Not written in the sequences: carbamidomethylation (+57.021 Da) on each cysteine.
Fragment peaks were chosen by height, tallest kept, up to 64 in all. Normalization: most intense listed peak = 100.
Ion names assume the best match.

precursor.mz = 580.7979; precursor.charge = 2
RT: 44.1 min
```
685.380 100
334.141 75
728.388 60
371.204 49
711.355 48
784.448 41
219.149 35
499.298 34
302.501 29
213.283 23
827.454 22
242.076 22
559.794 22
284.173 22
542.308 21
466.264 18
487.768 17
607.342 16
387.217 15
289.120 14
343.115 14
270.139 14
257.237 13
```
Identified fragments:
mz,ion
284.173,y2
334.141,b3
371.204,y3
487.768,y7²⁺
542.308,y4
711.355,y5-NH3
728.388,y5
827.454,y6
Sequence: GEFVWK(carb)SHK
Match probability: 90%
Not ruled out: none
Formula: C54H77N15O14
Calculated monoisotopic mass: 1159.5774 Da
Share of listed intensity explained: 43%
Order not fixed by the main ion series: G1-E2, H8-K9

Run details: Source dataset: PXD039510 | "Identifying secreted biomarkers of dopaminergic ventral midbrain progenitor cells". Sample origin: Homo sapiens. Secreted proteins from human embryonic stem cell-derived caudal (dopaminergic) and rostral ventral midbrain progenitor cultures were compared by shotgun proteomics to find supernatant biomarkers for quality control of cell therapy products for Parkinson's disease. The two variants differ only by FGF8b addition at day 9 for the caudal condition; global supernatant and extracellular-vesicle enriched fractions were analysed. Protein digestion was performed with trypsin. Ions fragmented via HCD.